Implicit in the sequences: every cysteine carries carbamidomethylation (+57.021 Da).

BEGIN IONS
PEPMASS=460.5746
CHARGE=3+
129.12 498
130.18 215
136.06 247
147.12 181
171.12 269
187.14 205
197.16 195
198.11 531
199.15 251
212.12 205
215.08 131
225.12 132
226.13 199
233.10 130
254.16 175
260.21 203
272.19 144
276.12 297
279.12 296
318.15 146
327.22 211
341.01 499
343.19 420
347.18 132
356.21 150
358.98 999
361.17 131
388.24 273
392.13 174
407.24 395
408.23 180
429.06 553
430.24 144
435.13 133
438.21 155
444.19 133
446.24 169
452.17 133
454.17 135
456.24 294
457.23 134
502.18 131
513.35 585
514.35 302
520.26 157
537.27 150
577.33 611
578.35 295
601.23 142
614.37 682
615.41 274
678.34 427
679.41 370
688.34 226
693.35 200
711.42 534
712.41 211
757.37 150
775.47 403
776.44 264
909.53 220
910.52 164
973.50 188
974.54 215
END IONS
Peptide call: M(+15.99)MKPTPTGLM(+15.99)LK (confidence 0.50); else MM(+15.99)KPTPTGLM(+15.99)LK (confidence 0.50)
Taxon: Trichodesmium erythraeum
Fragment assignments for the leading candidate:
ion	m/z
y5	577.33
y1-H2O	129.12
y6	678.34
y7	775.47
y3 or b3	407.24
b2	279.12
y5 isotope	578.35
y7++	388.24
y2	260.21
b9 or y9	973.50
y1	147.12
y4	520.26

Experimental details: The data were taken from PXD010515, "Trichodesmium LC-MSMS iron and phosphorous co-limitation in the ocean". Sample: Trichodesmium erythraeum IMS101. Trichodesmium erythraeum IMS101 was grown under replete, iron-limited, phosphorus-limited and Fe/P co-limited conditions. Cell lines had been selected under 380 or 750 ppm CO2 for about 7 years. The study compares label-free proteomes across nutrient and CO2 treatments with three biological replicates each. Recorded for this sample: strain: IMS101. Protein cleavage by trypsin. Source instrument: Orbitrap Fusion. Fragment m/z values are accurate only to about 0.5.